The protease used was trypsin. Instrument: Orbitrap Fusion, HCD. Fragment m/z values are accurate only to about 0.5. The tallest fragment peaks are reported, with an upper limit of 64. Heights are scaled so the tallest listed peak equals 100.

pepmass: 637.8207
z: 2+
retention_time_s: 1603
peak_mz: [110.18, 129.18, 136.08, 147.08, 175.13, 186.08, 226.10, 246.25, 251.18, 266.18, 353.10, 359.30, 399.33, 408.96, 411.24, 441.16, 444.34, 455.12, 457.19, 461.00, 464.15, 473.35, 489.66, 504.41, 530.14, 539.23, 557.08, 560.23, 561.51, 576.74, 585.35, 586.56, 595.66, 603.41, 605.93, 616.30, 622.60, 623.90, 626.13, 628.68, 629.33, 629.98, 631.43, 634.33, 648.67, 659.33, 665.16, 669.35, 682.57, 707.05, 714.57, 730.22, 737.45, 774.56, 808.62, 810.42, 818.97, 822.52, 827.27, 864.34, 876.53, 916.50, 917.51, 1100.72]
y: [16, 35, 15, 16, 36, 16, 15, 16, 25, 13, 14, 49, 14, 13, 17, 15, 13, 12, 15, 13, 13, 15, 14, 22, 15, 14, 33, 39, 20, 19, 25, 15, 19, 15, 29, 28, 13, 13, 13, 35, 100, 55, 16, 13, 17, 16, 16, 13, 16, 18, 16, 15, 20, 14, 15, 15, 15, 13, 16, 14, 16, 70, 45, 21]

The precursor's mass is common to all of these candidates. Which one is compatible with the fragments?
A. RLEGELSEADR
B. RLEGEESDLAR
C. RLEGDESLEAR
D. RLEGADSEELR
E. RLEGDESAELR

Chosen: B (RLEGEESDLAR). Match counts for b and y ions: 7 for A, 12 for B, 8 for C, 6 for D and 7 for E.

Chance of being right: 0.99
Fragment assignments: 129.18: a1, 175.13: y1, 246.25: y2, 359.30: y3, 399.33: b3, 560.23: y10^2+, 561.51: y5, 585.35: b5, 628.68: precursor-H2O^2+, 876.53: y8, 916.50: b8, 917.51: b8 iso1